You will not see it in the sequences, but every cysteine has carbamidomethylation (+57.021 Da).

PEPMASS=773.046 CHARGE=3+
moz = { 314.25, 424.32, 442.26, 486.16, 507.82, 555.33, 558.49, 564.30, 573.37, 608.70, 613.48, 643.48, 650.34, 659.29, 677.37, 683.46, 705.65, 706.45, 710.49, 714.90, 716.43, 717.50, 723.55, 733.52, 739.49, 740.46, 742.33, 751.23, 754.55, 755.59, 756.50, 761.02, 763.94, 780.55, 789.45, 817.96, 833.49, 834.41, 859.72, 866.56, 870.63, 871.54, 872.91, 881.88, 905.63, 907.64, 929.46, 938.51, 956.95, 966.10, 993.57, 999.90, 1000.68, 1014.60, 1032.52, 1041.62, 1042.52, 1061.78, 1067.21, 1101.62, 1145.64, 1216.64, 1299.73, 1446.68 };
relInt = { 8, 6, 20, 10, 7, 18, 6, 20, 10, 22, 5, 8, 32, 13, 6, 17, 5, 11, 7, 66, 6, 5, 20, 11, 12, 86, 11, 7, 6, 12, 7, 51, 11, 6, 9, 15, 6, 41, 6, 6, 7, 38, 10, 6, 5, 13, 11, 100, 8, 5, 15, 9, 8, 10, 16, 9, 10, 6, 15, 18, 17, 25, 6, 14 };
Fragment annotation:
314.25: y2
424.32: y3-H2O
442.26: y3
486.16: b5
507.82: b10-H2O(2+)
555.33: y4
564.30: b11-H2O(2+)
573.37: b11(2+)
608.70: b12(2+)
643.48: y11(2+)
650.34: b13-H2O(2+)
659.29: b13(2+)
683.46: y5
706.45: b7
714.90: b14-H2O(2+)
733.52: y13-H2O(2+)
740.46: y6
742.33: y13(2+)
780.55: b15-H2O(2+)
789.45: b15(2+)
817.96: b16(2+)
834.41: b8
871.54: y7
872.91: b17-H2O(2+)
881.88: b17(2+)
907.64: y16-H2O(2+)
929.46: b18-H2O(2+)
938.51: b18(2+)
966.10: y17(2+)
993.57: b19-H2O(2+)
1032.52: b10
1067.21: b20(2+)
1101.62: y9
1145.64: b11
1216.64: b12
1299.73: b13-H2O
1446.68: b14
Ranking:
1. MPSAVGYQPTLATEMGQLQER[Label:13C(6)15N(4)] (0.99)
Calculated mass: 2316.1118 Da
Share of listed intensity explained: 75%
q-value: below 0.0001
Precursor neutral mass: 2316.116 Da
Residues whose order the peaks leave open: M1-A4, G6-Y7, P9-T10

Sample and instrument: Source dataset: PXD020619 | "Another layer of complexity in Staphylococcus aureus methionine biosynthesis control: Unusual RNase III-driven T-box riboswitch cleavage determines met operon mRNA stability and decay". The sample is from Staphylococcus aureus subsp. aureus str. Newman. The enzyme used for digestion was trypsin. The fragments were produced by CID. Fragment tolerance: 0.5 m/z.